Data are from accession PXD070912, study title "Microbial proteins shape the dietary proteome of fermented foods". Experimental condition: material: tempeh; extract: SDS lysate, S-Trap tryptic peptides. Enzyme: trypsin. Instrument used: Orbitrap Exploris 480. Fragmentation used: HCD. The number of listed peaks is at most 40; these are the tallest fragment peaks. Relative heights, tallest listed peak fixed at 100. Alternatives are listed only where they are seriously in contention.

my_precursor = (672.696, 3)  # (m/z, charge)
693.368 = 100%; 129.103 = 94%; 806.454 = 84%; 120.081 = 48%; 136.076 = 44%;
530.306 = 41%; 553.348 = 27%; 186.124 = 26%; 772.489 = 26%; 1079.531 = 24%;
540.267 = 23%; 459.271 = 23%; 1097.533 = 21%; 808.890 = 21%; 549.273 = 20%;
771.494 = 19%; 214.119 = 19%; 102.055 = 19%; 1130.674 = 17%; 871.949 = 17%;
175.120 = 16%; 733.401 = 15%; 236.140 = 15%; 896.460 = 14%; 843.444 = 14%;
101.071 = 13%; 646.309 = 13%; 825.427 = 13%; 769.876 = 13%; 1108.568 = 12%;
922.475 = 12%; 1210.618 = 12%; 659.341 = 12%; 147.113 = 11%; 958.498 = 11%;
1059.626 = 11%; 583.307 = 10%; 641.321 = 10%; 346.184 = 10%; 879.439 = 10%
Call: VPHYTLNANSIIYALNGR (prob. 0.99)
Calculated monoisotopic mass: 2015.0589 Da | Matched intensity: 47% | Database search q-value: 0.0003 | Precursor neutral mass: 2015.066 Da | Order taken from the database: V1-N7, N9-S10, N16-G17
Peaks accounted for:
693.368	y6
806.454	y7
136.076	immonium Y
530.306	y5
1079.531	b10-H2O
540.267	b10-H2O^2+
459.271	y4
1097.533	b10
549.273	b10^2+
175.120	y1
896.460	b8
825.427	b7
1210.618	b11
346.184	y3
879.439	b8-NH3